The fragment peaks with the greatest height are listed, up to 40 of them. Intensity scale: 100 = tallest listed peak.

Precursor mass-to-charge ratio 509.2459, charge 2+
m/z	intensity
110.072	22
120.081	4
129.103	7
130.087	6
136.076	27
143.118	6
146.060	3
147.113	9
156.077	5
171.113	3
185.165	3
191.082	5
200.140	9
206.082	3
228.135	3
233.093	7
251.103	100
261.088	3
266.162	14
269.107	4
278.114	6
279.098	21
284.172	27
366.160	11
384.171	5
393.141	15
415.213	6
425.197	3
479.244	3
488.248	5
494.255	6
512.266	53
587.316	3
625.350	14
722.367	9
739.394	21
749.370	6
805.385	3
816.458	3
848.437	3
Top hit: DYNLPMHK
P(correct): 0.99
Modified residues: none
Calculated mass: 1016.4750 Da
Mass error: +2.3 ppm
Organism: Danio rerio
Observed mass: 1016.477 Da
Specificity: one end was not made by the enzyme
Order not shown by the fragments: D1-Y2
Peak assignments: 251.103 -> a2+, 512.266 -> y4+, 136.076 -> immonium Y, 284.172 -> y2+, 110.072 -> immonium H, 739.394 -> y6+, 279.098 -> b2+, 393.141 -> b3+, 625.350 -> y5+, 266.162 -> y2-H2O+, 366.160 -> PMH internal, 147.113 -> y1+, 200.140 -> NL-CO internal, 722.367 -> y6-NH3+, 129.103 -> y1-H2O+, 278.114 -> YN internal, 494.255 -> y4-H2O+, 415.213 -> y3+, 130.087 -> y1-NH3+, 488.248 -> YNLP internal, 269.107 -> MH internal, 479.244 -> LPMH internal, 228.135 -> NL internal, 261.088 -> b2-H2O+

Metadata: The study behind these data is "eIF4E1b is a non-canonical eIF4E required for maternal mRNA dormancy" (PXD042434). Species sampled: Danio rerio. The peptides result from digestion with trypsin. Fragmentation was carried out by HCD.